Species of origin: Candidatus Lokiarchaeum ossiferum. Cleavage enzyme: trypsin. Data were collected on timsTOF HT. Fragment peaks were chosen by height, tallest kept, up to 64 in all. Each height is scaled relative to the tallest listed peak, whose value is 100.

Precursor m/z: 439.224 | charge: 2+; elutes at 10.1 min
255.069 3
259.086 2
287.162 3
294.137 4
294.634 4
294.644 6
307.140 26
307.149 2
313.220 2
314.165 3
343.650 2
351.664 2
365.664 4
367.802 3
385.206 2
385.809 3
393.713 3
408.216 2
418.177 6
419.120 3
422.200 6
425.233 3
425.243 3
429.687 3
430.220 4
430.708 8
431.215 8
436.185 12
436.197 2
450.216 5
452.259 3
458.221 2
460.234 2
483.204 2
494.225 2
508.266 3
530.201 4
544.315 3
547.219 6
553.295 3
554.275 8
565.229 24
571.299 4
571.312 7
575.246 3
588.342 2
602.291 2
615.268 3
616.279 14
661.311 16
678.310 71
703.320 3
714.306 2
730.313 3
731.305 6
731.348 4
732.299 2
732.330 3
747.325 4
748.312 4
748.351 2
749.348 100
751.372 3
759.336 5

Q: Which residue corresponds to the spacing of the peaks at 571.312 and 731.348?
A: Delta = 160.036; match: cysteine (C) with carbamidomethylation (residue mass 160.031).

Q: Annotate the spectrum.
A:
ion	m/z
y2 +C[+57.0215]K	307.140
y3 +E	436.185
y4 +E	565.229
y5 +I	678.310
y6 +A	749.348
b3 +KAI	313.220
b5 +EE	571.312
b6 +C[+57.0215]	731.348
y3-H2O	418.177
y4-H2O	547.219
y6-NH3	732.330
b4-NH3	425.243
b5-H2O	553.295
b5-NH3	554.275
b6-NH3	714.306
precursor-H2O++	430.220
precursor-NH3++	430.708
EEC[+57.0215] internal	419.120

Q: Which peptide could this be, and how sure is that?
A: KAIEEC[+57.0215]K
Conf.: 99%
Next best: -

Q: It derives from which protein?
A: Potassium-transporting ATPase ATP-binding subunit (NEF87_001576, A0ABY6HPD0), residues 574 to 580.

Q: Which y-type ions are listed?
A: y2, y3, y4, y5 and y6.

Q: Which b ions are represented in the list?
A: b3, b5 and b6.

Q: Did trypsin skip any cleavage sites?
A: Missed cleavage count: 1; located after K1.